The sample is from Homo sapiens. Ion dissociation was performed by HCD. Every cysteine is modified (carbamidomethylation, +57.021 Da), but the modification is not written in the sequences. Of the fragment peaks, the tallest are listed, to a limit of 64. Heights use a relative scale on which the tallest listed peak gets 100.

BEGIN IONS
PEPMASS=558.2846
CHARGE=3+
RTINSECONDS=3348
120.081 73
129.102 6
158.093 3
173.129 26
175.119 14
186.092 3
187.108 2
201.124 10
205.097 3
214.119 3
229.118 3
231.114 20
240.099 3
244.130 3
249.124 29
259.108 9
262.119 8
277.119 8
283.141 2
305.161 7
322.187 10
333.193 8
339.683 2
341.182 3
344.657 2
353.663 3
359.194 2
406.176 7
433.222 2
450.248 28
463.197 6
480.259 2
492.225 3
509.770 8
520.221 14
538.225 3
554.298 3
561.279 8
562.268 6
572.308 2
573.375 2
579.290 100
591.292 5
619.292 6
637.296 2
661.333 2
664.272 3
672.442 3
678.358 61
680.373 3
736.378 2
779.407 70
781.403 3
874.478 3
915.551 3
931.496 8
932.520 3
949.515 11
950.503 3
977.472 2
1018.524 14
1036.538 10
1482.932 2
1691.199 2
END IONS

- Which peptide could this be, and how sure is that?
  EFFGGVSGLTVEQFR
ID confidence: 0.99

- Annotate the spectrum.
  579.290 is y4 | 120.081 is imm. F | 779.407 is y6 | 678.358 is y5 | 249.124 is a2 | 450.248 is y3 | 173.129 is internal TV-CO | 1018.524 is y9-H2O | 175.119 is y1 | 520.221 is b5-H2O | 949.515 is y8 | 1036.538 is y9 | 322.187 is y2 | 201.124 is internal TV | 259.108 is b2-H2O | 277.119 is b2 | 931.496 is y8-H2O | 509.770 is y9-H2O++ | 561.279 is y4-H2O | 262.119 is internal FGG | 305.161 is y2-NH3 | 406.176 is b3-H2O | 562.268 is y4-NH3 | 463.197 is b4-H2O | 619.292 is b6-H2O | 244.130 is internal GVS | 158.093 is y1-NH3 | 205.097 is internal FG | 538.225 is b5 | 229.118 is internal VE | 214.119 is internal GGV | 874.478 is y7-H2O | 637.296 is b6 | 977.472 is b10-H2O | 433.222 is y3-NH3 | 661.333 is y5-NH3 | 359.194 is internal SGLT | 187.108 is internal VS | 339.683 is y5++